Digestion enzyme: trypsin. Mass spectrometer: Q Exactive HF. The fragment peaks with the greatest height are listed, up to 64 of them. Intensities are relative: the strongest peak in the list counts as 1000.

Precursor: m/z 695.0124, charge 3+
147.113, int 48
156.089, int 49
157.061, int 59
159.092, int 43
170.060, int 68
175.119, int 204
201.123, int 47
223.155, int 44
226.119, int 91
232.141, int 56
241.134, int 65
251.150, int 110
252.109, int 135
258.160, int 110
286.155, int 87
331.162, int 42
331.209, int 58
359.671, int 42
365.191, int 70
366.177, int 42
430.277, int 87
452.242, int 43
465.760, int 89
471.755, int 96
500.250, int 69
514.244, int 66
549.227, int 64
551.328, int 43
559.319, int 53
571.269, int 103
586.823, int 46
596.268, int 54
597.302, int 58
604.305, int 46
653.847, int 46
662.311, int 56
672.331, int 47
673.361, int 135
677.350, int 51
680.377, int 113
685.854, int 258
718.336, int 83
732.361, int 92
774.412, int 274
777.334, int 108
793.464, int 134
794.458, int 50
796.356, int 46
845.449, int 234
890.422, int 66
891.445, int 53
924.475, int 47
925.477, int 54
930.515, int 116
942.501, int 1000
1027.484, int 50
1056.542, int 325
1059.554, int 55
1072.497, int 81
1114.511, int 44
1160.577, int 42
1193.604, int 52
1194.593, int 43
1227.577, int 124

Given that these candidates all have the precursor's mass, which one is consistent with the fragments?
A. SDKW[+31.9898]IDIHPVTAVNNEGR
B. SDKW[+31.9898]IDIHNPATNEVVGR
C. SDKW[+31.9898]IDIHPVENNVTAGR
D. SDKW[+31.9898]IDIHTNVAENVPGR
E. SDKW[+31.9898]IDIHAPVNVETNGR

Choice B (SDKW[+31.9898]IDIHNPATNEVVGR). Tally of matched b and y ions: 13 for A, 22 for B, 13 for C, 13 for D and 13 for E.

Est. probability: 90%
Fragment annotation:
m/z 159.092: immonium W
m/z 175.119: y1
m/z 223.155: IH-CO internal
m/z 232.141: y2
m/z 251.150: IH internal
m/z 252.109: HN internal
m/z 331.162: b3
m/z 331.209: y3
m/z 365.191: IHN internal
m/z 366.177: DIH internal
m/z 430.277: y4
m/z 471.755: y9 2+
m/z 514.244: b8 2+
m/z 549.227: b4
m/z 559.319: y5
m/z 571.269: b9 2+
m/z 597.302: y11 2+
m/z 653.847: y12 2+
m/z 662.311: b5
m/z 673.361: y6
m/z 774.412: y7
m/z 777.334: b6
m/z 845.449: y8
m/z 890.422: b7
m/z 925.477: y9-NH3
m/z 942.501: y9
m/z 1027.484: b8
m/z 1056.542: y10
m/z 1193.604: y11